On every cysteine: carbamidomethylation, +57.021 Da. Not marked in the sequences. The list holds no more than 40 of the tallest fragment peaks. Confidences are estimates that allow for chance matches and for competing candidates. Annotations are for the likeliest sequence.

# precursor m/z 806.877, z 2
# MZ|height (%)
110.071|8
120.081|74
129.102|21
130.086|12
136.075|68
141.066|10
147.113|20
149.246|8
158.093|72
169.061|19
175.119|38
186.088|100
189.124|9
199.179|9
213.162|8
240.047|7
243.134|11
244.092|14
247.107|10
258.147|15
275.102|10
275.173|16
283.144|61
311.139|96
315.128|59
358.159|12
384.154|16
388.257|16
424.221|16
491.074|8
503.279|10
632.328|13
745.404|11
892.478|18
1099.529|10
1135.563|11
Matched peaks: y1 147.113, y2 275.173, y3 388.257, y4 503.279, y5 632.328, y6 745.404, y7 892.478, y9 1135.563, b2 186.088, b3 315.128, y1-H2O 129.102, y1-NH3 130.086, y2-NH3 258.147, b2-NH3 169.061, a2 158.093, int(LE) 243.134, int(DQ) 244.092, int(LED) 358.159, immonium F 120.081, immonium Y 136.075
Putative IDs:
- NAEYDQFLEDLQK (prob. 99%)
PTMs: none | Calculated mass: 1611.7417 Da | Observed mass: 1611.739 Da | Order taken from the database: N1-A2, D5-Q6

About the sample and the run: Species listed for the study: Spodoptera frugiperda and Trichoplusia ni. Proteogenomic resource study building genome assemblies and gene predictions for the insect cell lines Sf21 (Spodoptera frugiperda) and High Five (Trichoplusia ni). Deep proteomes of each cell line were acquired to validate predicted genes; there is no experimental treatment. Conditions of this sample: strain: Sf21; material: cells; extract: tryptic peptides, high pH reversed-phase prefractionated; method: MaxQuant Andromeda peak list, HCD FTMS. Digestion of the proteins employed trypsin. Fragment peaks have been charge-reduced to 1+ wherever their charge could be determined.